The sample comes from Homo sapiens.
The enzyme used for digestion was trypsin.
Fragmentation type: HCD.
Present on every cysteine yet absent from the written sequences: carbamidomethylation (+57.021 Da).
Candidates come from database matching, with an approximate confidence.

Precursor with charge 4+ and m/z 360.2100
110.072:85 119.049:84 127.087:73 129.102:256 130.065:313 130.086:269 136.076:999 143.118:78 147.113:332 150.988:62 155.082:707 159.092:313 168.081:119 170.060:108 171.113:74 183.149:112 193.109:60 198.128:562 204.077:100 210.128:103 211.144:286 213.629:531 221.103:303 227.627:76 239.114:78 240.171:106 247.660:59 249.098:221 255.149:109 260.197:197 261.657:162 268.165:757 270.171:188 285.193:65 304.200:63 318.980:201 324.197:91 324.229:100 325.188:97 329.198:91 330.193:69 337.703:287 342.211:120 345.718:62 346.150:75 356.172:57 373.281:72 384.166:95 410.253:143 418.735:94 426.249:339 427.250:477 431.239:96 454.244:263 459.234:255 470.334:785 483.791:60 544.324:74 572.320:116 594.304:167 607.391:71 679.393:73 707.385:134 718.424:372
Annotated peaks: 110.072 [H immonium], 127.087 [a2], 129.102 [y1-H2O], 130.086 [y1-NH3], 136.076 [Y immonium], 143.118 [internal-GL-CO], 147.113 [y1], 155.082 [b2], 159.092 [W immonium], 171.113 [internal-GL], 183.149 [internal-PL-CO], 211.144 [internal-PL], 221.103 [internal-TH-H2O], 239.114 [internal-TH], 240.171 [a3], 260.197 [y2], 268.165 [b3], 304.200 [y5²⁺], 324.229 [internal-PLI], 345.718 [y6-H2O²⁺], 373.281 [y3], 426.249 [a4], 427.250 [y7-H2O²⁺], 454.244 [b4], 470.334 [y4], 483.791 [y8-H2O²⁺], 607.391 [y5]
Ranking:
* PGLWLYTHPLIK, 0.90
Formula: C72H108N16O15; Monoisotopic mass: 1436.8180 Da; Matched intensity: 57%; Protein match: Cytosolic arginine sensor for mTORC1 subunit 1 (CASTOR1, Q8WTX7); Location: 18-29; Protein's organism: Homo sapiens; Neutral mass: 1436.811 Da; Residues whose order the peaks leave open: P1-G2, L5-T7